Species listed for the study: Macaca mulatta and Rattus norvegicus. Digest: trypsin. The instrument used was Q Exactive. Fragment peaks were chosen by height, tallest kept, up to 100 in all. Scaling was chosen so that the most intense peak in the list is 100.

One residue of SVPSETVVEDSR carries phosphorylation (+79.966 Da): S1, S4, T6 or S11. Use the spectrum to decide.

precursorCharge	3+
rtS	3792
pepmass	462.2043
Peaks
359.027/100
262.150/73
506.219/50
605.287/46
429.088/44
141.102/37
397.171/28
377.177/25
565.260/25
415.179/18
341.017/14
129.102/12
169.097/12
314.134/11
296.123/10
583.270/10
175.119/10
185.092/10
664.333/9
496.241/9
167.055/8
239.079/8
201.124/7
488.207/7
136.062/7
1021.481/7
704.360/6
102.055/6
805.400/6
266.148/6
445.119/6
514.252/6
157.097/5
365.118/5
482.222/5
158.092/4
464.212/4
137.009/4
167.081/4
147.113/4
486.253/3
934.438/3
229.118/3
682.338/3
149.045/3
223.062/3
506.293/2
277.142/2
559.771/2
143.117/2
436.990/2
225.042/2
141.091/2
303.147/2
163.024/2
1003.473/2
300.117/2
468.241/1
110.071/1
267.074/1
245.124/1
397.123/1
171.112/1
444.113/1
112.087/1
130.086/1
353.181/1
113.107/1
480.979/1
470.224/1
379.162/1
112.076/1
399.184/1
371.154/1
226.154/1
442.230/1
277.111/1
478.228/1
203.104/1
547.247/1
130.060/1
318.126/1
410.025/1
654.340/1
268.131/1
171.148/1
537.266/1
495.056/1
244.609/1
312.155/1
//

The modification is assigned to S1: S(+79.97)VPSETVVEDSR. The ion evidence from b2 at 267.074, y10^2 at 559.771 and y9 at 1021.481 matches a modified S1 and not a modification on S4. Ion(s) y7 at 805.400, y8 at 934.438 and y9 at 1021.481: match for S1, no match for T6. Compatible with y2 at 262.150, y4 at 506.219 and y5 at 605.287: S1. Not compatible: S11.

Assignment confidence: 0.99
Fragment assignments:
imm(E) 102.055
imm(R-17) 112.087
y1-17 158.092
b2-98 169.097
y1 175.119
a2 239.079
y4-18^2 244.609
y2-17 245.124
y2 262.150
b3-98 266.148
b2 267.074
int. PSE-18 296.123
int. SET-18 300.117
y5^2 303.147
int. PSE 314.134
int. SET 318.126
b4-98 353.181
y3 377.177
int. PSET 415.179
b5-98 482.222
y4-18 488.207
y4 506.219
int. PSETV 514.252
y10^2 559.771
b6-98 583.270
y5 605.287
b7-98 682.338
y6 704.360
y7 805.400
y8 934.438
y9-18 1003.473
y9 1021.481